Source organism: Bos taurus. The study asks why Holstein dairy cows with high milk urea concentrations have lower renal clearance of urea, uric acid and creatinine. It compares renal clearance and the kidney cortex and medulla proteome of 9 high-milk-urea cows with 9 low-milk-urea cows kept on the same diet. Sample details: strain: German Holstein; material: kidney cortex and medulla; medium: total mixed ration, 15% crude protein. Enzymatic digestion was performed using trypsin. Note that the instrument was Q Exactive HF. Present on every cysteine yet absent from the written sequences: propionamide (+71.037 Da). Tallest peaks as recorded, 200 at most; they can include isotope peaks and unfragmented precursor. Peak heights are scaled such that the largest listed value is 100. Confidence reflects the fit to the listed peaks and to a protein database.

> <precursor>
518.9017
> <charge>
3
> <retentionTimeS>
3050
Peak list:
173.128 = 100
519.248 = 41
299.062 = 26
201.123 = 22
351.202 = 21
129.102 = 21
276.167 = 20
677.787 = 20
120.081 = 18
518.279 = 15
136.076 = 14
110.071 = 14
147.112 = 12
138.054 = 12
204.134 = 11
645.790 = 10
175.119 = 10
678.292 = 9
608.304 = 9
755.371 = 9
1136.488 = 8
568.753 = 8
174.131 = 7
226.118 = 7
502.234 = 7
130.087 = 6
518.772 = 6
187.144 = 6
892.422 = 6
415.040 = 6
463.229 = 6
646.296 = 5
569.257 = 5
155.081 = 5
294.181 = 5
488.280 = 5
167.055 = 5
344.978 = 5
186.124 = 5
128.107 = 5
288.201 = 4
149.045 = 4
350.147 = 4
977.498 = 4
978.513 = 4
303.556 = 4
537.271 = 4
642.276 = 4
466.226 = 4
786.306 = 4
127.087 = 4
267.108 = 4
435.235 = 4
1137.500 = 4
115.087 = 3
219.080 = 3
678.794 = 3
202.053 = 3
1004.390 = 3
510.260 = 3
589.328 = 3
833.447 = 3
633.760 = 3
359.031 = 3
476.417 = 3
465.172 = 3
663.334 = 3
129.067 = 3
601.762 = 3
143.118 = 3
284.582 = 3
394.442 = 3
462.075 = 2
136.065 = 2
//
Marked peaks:
- 147.11: y1 +K
- 204.13: y2 +G
- 351.20: y3 +F
- 466.23: y4 +D
- 537.27: y5 +A
- 608.30: y6 +A
- 755.37: y7 +F
- 892.42: y8 +H
- 1136.49: y10 +N(+0.98)E
- 568.75: y10(2+)
- 642.28: y11(2+) +M(+15.99)
- 677.79: y12(2+) +A
- 201.12: b2 +SL
- 129.10: y1-18
- 130.09: y1-17
- 186.12: y2-18
- 502.23: y9-18(2+)
- 633.76: y11-17(2+)
- 645.79: y12-64(2+)
- 173.13: a2
- 219.08: internal AM(+15.99)
- 267.11: internal EH
- 110.07: imm(H)
- 120.08: imm(F)
- 174.13: a2 13C
- 569.26: y10(2+) 13C
- 646.30: y12-64(2+) 13C
- 678.29: y12(2+) 13C
- 678.79: y12(2+) 13C2
- 1137.50: y10 13C
Assignment: SLAM(+15.99)N(+0.98)EHFAADFGK [95%]
Modifications: oxidation on M4 and deamidation on N5 | Formula: C68H99N17O23S | Calculated mass: 1553.6820 Da | Mass error: +0.8 ppm | Protein: Low-density lipoprotein receptor-related protein 2 (LRP2, F1N6H1) | Protein positions: 4498-4511 | Species: Bos taurus | Residues the ladder does not order: S1-L2, N5-E6